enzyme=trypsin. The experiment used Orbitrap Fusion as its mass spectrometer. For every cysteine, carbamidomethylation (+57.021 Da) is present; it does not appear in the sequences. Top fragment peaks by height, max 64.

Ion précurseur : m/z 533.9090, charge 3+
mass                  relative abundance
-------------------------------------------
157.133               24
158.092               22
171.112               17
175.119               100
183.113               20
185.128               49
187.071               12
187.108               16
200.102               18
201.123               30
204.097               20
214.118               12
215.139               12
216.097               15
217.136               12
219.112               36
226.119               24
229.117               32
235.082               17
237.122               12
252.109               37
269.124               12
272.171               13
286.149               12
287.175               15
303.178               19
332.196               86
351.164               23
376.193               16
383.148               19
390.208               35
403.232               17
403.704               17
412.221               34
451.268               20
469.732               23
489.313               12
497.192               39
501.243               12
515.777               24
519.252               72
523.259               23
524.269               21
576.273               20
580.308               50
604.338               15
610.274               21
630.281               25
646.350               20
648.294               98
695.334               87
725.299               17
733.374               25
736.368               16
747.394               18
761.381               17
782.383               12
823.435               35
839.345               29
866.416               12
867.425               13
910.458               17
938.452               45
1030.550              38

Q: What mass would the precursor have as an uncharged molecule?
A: Evaluating 3 × (m/z − 1.00728) gives 1598.705 Da.

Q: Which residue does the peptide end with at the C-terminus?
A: Arginine (R).

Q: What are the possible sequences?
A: NHMNLDNLEESQR (firm)

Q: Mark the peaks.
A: 158.092 -> y1-NH3, 175.119 -> y1, 235.082 -> b2-NH3, 252.109 -> b2, 286.149 -> y2-NH3, 303.178 -> y2, 383.148 -> b3, 390.208 -> y3, 497.192 -> b4, 501.243 -> y4-H2O, 519.252 -> y4, 610.274 -> b5, 630.281 -> y5-H2O, 648.294 -> y5, 725.299 -> b6, 761.381 -> y6, 839.345 -> b7

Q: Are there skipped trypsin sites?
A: Zero missed sites.

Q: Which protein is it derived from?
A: Choline sulfatase (betC-1, Q5LUH1, Ruegeria pomeroyi), residues 485 to 497.

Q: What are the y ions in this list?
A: y1, y2, y3, y4, y5 and y6.